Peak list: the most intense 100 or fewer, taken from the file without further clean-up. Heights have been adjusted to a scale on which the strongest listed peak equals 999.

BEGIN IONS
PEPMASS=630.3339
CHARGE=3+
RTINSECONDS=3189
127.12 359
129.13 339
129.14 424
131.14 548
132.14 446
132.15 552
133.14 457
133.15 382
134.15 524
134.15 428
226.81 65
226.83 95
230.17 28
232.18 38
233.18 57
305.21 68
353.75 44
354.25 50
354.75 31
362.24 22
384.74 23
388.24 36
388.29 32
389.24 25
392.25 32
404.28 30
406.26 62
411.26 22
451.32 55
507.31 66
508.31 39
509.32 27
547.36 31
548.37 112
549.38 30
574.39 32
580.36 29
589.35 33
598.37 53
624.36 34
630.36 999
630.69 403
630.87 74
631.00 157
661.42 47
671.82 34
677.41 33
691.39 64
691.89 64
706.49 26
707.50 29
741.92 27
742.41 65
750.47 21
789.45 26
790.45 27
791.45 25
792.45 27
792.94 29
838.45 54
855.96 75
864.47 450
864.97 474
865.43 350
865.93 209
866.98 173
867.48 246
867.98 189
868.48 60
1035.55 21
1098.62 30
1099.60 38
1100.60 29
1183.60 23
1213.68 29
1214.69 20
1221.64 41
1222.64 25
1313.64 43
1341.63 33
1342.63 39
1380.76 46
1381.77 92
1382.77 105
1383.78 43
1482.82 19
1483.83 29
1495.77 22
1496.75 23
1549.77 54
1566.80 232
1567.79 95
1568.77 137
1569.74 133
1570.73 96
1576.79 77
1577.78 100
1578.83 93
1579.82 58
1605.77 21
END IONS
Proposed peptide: [TMTpro]-VVASM[Oxidation]QDPNPQVAGR
Confidence in the match: good, 85%
Other possibilities: other [speculative, 15%]
Modifications: a TMTpro tag on the N-terminus and oxidation on M5 | Elemental formula: C73[13C]7H134N22[15N]2O26S | Calculated mass: 1887.9797 Da | Intensity explained: 39% | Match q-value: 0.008
Peak identities:
reporter ion: 127.12
reporter ion: 129.13
reporter ion: 129.14
reporter ion: 131.14
reporter ion: 132.14
reporter ion: 132.15
reporter ion: 133.14
reporter ion: 133.15
reporter ion: 134.15
reporter ion: 134.15
cleaved tag: 305.21
b1: 404.28
b3: 574.39
b4: 661.42
b5-H2O: 790.45
b5-H2O isotope: 791.45
y8: 838.45

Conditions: The proteins underwent trypsin digestion. Mass spectrometer: Orbitrap Fusion Lumos.